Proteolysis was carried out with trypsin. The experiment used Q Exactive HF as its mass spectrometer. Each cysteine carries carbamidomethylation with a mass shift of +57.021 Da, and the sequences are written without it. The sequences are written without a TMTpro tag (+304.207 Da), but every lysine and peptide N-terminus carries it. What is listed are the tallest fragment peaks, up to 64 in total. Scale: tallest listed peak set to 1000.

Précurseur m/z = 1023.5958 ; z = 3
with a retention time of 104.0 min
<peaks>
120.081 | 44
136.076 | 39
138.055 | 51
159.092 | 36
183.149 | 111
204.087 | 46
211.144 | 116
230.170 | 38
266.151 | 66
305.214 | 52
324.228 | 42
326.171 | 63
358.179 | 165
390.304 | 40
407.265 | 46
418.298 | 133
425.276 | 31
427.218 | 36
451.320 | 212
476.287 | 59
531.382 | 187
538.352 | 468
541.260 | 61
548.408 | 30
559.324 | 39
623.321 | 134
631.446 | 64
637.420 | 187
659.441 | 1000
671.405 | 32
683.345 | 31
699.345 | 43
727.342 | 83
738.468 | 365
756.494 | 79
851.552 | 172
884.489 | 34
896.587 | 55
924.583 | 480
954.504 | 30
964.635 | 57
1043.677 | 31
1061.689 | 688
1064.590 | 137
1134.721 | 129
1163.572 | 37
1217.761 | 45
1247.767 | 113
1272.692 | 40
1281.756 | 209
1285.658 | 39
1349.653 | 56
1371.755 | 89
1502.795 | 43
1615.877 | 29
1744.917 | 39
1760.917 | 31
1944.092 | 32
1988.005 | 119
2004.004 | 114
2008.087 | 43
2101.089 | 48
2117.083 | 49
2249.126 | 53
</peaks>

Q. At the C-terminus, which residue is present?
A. That is lysine (K).

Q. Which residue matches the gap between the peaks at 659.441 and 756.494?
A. Peak-to-peak difference 97.053; matches proline (P), residue mass 97.053.

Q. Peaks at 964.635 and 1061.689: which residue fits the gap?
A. The distance between the peaks is 97.054, which fits the residue mass of proline (P), 97.053.

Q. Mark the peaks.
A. 659.441 b3; 1061.689 y7; 924.583 b6; 538.352 y2; 738.468 y4; 451.320 y1; 1281.756 b9; 531.382 b2; 637.420 y3; 851.552 y5; 358.179 internal PIM[Oxidation]; 1064.590 y16-NH3^2+; 623.321 internal PPAPIM[Oxidation]; 418.298 b1; 1134.721 b8; 211.144 internal PI; 1247.767 y8; 183.149 internal PI-CO; 727.342 internal PLDTNW; 756.494 b4; 266.151 internal PPA; 631.446 a3; 326.171 internal PLD; 541.260 internal PLDTN; 476.287 internal PPAPI; 964.635 y6; 896.587 a6; 305.214 whole tag; 1217.761 b9-CH4SO; 2008.087 b15; 324.228 internal PLL; 390.304 a1; 427.218 internal PLDT; 159.092 imm(W); 1944.092 b15-CH4SO; 683.345 internal PIM[Oxidation]PLD; 1043.677 y7-H2O; 425.276 internal PLLT

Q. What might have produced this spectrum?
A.
* LLQPPAPIM[Oxidation]PLDTNWPLLTVSK (confidence 99%)

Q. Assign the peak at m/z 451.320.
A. m/z 451.320 is due to y1, that is, the last residue (K), charge 1+.